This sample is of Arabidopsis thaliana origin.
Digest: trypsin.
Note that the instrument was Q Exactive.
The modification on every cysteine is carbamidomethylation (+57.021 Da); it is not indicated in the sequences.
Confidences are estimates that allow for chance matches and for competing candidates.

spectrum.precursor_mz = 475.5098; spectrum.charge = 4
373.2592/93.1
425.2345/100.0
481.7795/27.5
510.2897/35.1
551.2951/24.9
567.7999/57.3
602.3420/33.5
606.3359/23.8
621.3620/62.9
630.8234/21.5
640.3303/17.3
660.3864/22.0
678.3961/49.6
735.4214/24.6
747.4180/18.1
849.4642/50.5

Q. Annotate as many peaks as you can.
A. y3 373.26, b8++ 425.23, b9++ 481.78, b10++ 510.29, b5 551.30, b11++ 567.80, b13-H2O++ 630.82, y6-H2O 660.39, y6 678.40, b7 735.42, y7-H2O 747.42, b8 849.46

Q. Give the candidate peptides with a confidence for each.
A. DKGLHAINLGDSGFTVVR
Confidence: 99%

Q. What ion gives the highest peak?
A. m/z 425.2345, ion b8++, the first 8 residues (DKGLHAIN), charge 2+.